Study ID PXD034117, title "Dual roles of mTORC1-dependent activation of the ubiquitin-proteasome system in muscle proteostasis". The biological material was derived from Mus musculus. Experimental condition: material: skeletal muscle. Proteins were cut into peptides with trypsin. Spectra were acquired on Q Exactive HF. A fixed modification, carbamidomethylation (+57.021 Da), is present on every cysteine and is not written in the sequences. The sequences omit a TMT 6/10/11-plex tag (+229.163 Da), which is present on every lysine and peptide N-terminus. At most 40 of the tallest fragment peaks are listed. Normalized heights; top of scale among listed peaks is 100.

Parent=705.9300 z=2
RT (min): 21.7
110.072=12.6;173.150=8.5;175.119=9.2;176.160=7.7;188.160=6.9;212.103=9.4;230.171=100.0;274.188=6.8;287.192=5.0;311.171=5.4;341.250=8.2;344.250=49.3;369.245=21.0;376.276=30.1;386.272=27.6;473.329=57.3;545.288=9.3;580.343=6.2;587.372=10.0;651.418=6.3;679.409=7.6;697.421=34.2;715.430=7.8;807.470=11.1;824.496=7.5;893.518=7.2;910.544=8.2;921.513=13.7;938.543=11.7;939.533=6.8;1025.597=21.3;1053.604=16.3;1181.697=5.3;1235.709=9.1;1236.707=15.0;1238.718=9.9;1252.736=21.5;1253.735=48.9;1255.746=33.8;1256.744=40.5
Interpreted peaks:
y1: 376.276
y2: 473.329
y3: 587.372
y4: 715.430
y7: 1025.597
b1: 386.272
b5: 824.496
b6: 938.543
b3-NH3: 580.343
b4-NH3: 679.409
b5-NH3: 807.470
b6-NH3: 921.513
a6: 910.544
p-NH3++: 697.421
int PNV: 311.171
tag ion: 230.171
Rank 1: RPNVQNPK (prob. 90%)
Elemental formula: C56[13C]8H109N17[15N]2O16
Error: -3.8 ppm
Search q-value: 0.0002
Protein: Voltage-dependent calcium channel subunit alpha-2/delta-1 (Cacna2d1, O08532)
Location: 545-552
Species: Mus musculus
Stretches of unproven order: P2-V4